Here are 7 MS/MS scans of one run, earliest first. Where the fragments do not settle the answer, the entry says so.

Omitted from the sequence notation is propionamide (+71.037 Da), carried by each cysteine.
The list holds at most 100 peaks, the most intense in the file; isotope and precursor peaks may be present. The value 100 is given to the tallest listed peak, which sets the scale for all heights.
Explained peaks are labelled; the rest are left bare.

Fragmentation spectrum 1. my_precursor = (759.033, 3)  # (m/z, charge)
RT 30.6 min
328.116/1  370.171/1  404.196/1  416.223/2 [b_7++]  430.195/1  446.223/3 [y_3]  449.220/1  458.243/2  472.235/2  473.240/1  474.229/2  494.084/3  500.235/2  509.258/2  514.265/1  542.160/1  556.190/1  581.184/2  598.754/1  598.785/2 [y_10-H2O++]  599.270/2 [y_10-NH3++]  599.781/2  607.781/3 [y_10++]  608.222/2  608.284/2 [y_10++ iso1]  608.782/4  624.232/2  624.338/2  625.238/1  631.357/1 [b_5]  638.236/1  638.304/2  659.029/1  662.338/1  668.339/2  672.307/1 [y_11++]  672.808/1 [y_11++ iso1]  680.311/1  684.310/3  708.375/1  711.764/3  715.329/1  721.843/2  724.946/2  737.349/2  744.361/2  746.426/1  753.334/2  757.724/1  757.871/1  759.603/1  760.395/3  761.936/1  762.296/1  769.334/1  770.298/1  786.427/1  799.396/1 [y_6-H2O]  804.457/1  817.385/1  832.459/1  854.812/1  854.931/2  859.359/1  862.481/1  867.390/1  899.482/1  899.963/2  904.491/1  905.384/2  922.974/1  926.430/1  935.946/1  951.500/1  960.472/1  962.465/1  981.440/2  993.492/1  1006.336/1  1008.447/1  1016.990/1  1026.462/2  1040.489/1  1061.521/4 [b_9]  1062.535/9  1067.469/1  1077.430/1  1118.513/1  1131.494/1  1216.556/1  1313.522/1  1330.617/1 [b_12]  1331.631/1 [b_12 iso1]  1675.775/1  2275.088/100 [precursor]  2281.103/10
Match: FVLRDEATEPGDQENKPCR
Chance of being right: 0.60
Could also be: none found

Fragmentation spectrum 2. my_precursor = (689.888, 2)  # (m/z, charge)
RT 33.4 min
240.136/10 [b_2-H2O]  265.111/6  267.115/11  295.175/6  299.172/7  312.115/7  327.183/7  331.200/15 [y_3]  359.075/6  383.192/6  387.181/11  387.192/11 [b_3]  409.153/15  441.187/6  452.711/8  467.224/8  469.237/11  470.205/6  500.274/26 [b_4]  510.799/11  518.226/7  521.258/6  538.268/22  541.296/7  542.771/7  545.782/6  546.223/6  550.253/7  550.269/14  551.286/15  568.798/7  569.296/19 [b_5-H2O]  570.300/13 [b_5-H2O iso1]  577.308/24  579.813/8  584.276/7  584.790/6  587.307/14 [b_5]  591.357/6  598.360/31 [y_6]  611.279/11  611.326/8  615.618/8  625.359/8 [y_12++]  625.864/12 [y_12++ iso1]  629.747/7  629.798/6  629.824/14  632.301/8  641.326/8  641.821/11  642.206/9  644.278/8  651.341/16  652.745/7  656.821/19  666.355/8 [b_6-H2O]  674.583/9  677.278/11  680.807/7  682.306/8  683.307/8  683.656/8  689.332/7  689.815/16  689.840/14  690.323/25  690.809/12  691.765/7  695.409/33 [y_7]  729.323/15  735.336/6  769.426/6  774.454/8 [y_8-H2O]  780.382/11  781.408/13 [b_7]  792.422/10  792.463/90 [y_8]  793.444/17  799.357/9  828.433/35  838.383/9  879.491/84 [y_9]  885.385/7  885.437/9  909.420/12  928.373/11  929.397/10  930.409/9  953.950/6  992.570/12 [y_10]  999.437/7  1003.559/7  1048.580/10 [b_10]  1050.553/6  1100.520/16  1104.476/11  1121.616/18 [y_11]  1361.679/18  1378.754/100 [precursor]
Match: EKELSPPPGLPSK
Chance of being right: 0.99
Could also be: none found
Formula: C62H103N15O20

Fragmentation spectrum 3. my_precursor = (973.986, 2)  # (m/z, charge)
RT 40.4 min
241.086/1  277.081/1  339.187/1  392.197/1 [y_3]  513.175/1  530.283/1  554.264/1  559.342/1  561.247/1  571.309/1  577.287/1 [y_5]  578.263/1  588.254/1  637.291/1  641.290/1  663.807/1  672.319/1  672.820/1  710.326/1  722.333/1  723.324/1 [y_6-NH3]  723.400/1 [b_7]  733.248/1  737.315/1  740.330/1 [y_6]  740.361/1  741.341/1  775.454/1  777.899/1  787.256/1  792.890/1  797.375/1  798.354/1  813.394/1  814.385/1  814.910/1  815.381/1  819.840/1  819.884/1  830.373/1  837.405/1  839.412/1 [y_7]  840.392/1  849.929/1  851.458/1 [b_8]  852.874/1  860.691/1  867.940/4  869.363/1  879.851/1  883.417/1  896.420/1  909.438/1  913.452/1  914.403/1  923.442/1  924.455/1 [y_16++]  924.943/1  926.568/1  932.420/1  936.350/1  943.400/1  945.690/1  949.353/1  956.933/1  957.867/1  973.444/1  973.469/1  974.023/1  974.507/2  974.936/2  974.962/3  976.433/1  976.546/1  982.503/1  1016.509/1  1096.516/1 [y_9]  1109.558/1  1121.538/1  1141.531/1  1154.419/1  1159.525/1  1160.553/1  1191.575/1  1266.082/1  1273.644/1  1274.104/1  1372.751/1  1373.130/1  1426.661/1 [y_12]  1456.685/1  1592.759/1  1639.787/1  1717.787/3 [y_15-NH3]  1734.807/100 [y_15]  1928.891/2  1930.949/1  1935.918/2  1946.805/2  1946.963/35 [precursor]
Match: VLPPNTTQEQVYNACAK
Chance of being right: 0.60
Could also be: none found

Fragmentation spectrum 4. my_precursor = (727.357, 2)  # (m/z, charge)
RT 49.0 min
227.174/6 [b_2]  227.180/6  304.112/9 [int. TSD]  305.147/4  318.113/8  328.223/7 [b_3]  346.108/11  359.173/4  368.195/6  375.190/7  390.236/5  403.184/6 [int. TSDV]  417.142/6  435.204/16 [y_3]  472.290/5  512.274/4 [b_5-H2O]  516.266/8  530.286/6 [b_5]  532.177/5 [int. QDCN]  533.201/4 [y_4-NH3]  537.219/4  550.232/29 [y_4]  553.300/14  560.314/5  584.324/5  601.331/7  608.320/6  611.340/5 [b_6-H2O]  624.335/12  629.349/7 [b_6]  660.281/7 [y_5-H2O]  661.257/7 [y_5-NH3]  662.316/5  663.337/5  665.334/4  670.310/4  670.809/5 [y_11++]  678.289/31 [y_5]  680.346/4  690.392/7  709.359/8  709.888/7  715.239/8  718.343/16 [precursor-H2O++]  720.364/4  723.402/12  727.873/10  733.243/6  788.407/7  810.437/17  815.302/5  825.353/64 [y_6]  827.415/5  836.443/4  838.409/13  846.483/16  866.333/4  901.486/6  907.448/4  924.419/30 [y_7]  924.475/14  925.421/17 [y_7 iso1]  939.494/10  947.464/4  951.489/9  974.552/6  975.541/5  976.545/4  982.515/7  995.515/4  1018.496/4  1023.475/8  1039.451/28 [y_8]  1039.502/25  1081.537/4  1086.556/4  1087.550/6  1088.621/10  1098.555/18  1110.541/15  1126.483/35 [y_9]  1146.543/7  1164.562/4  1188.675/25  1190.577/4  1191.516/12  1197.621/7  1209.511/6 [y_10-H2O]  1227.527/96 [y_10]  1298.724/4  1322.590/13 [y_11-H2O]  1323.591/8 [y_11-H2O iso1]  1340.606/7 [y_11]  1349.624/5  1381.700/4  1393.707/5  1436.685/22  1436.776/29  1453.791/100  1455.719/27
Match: ILTSDVFQDCNK
Chance of being right: 0.99
Could also be: none found
Formula: C62H100N16O22S

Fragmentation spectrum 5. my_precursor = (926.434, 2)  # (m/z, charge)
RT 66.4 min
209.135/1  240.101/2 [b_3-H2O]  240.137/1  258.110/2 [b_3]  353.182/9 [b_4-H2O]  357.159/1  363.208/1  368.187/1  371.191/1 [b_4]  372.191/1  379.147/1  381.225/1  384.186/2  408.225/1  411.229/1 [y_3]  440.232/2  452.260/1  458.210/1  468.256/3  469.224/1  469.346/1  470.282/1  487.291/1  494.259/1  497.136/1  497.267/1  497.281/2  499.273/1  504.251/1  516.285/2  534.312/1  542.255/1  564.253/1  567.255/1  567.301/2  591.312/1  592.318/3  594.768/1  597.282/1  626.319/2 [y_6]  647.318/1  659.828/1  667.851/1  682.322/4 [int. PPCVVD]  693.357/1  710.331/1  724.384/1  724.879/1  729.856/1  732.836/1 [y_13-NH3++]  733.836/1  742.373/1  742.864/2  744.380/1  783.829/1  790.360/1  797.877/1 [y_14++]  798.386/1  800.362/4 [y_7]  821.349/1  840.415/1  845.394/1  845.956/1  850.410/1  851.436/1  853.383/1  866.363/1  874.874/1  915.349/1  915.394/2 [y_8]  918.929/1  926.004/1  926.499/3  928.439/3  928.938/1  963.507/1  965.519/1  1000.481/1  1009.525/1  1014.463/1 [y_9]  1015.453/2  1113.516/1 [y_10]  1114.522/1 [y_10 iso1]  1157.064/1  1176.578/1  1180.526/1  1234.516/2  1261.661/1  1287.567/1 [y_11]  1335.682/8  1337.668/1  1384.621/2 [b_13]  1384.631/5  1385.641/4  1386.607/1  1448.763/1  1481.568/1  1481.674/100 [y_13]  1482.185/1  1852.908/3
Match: (ac)-AGSLPPCVVDCGTGYTK
Chance of being right: 0.90
Could also be: none found
Formula: C79H126N20O27S2

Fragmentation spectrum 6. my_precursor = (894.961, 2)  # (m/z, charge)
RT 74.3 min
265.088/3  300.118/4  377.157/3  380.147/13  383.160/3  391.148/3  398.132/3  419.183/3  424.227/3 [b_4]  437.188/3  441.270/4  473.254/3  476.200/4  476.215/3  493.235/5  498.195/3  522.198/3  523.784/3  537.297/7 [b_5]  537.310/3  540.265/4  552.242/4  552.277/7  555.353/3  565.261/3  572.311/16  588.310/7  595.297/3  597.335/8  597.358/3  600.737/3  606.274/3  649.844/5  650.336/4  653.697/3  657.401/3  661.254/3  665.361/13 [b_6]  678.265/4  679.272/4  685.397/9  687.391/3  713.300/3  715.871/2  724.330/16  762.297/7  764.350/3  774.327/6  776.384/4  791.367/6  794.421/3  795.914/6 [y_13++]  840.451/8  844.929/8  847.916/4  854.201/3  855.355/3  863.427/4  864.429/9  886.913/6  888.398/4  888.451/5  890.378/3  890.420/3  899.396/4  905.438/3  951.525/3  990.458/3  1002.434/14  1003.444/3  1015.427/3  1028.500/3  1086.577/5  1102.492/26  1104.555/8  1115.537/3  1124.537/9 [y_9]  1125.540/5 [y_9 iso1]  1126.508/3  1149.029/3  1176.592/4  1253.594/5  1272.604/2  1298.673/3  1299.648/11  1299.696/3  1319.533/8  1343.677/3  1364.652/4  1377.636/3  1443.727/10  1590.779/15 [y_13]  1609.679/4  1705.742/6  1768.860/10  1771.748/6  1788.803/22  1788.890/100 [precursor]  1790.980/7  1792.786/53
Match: TPPQIQPFSQDDFLR
Chance of being right: 0.85
Could also be: none found
Formula: C81H121N21O25

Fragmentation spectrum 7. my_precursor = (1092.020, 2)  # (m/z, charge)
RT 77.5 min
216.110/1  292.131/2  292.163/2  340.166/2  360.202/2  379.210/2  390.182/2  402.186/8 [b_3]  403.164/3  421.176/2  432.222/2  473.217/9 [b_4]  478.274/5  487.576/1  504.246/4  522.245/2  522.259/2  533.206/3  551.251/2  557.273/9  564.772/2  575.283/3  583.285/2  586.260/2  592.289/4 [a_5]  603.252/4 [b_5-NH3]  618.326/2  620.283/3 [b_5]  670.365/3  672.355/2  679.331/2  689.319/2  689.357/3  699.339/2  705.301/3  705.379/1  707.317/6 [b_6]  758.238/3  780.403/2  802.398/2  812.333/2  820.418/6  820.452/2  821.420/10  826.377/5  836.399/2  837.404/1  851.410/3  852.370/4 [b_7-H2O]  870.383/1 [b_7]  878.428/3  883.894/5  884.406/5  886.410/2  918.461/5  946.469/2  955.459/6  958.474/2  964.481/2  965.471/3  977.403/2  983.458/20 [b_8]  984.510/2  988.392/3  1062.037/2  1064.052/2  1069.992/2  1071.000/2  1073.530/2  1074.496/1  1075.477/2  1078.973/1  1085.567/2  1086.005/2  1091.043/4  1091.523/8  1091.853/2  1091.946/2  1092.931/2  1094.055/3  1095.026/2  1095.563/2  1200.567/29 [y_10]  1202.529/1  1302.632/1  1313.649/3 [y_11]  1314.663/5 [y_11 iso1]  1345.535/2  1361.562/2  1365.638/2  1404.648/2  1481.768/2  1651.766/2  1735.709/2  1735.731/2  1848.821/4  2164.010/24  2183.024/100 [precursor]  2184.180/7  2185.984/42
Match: CQVAFSYLPQNDDELELK
Chance of being right: 0.90
Could also be: none found
Formula: C96H147N23O33S

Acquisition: The sample was taken from Homo sapiens. Conditions of this sample: material: cerebral cortex; clinical group: chronic traumatic encephalopathy; extract: sarkosyl-insoluble fraction. The enzyme used for digestion was trypsin. Instrument for these spectra: timsTOF Pro.